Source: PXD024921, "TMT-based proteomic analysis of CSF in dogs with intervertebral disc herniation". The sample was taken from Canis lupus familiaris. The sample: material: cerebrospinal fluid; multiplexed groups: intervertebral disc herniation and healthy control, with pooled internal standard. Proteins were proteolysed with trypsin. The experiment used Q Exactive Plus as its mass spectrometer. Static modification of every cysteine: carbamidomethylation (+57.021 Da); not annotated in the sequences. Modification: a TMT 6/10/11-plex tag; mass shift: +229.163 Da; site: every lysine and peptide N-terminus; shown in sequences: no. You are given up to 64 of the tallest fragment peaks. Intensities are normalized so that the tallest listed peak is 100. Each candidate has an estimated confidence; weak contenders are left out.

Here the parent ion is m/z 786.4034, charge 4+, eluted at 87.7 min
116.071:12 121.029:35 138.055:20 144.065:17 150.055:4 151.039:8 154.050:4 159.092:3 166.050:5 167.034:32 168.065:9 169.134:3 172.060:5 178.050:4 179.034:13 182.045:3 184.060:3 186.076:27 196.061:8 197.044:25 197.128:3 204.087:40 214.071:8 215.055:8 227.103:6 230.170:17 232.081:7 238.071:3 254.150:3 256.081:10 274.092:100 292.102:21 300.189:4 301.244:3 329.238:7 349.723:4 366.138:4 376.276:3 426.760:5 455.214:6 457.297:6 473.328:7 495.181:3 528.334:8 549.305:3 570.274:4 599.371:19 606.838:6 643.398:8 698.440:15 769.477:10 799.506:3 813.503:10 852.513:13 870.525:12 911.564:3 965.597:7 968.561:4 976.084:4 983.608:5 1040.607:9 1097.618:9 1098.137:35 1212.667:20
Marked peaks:
274.092 ox NeuAc-H2O
204.087 ox HexNAc
1098.137 Y0 2+
186.076 ox HexNAc-H2O
292.102 ox NeuAc
138.055 ox HexNAc fragment
1212.667 y9
599.371 b4
230.170 tag ion
144.065 ox HexNAc fragment
698.440 b5
852.513 b7-H2O
116.071 y1
870.525 b7
769.477 b6
813.503 b12 2+
168.065 ox HexNAc-2H2O
1040.607 b16 2+
528.334 b3
643.398 internal PTSK
965.597 b8-H2O
329.238 b1
457.297 b2
227.103 y2-H2O
606.838 y9 2+
455.214 y4-H2O
983.608 b8
976.084 b15 2+
570.274 y5
366.138 ox HexHexNAc
169.134 internal PV-CO
549.305 y8-H2O 2+
301.244 a1
911.564 b14 2+
197.128 internal PV
Leading candidate: VQAAVATIPTSKPVEEP with O-linked sugar of composition HexNAc1Hex1NeuAc2 (+947.323 Da) (unlocalised)
Confidence: 90%
Precursor neutral mass: 3141.584 Da